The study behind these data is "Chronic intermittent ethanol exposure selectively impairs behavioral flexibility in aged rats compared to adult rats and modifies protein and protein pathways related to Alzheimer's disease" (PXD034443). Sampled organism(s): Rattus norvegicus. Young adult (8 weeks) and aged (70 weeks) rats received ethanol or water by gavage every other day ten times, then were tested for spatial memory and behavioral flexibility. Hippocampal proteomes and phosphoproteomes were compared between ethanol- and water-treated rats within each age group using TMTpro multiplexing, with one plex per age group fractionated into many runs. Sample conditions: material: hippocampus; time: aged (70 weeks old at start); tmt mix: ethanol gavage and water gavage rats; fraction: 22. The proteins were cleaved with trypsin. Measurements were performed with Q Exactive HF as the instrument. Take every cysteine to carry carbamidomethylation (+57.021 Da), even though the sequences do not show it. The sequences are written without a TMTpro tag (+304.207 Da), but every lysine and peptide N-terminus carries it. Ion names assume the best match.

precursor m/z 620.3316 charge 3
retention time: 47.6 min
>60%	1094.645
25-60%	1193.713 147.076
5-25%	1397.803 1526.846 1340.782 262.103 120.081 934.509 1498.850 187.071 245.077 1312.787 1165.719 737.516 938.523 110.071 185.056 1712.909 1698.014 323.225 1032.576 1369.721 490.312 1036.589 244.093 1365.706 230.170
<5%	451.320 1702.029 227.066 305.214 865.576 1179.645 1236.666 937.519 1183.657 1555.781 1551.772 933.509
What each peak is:
- y1 +Q, 147.076
- y2 +D, 262.103
- b1 +K, 737.516
- b2 +Q, 865.576
- b3^2 +N, 490.312
- b4 +D, 1094.645
- b5 +V, 1193.713
- b6 +F, 1340.782
- b7 +G, 1397.803
- b8 +E, 1526.846
- b10 +AD, 1712.909
- y2-H2O, 244.093
- y2-NH3, 245.077
- a5, 1165.719
- a6, 1312.787
- a8, 1498.850
- internal GE, 187.071
- imm(F), 120.081
- intact tag, 305.214
Proposed peptide: KQNDVFGEADQ
Estimated confidence: 0.99
PTMs: only the fixed ones
Monoisotopic mass: 1857.9718 Da
Mass error: +0.6 ppm
Explained intensity: 77%
Backbone bonds with an ion: 10 of 10
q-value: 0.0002
Source protein: Rab GDP dissociation inhibitor alpha (Gdi1, P50398)
Organism: Rattus norvegicus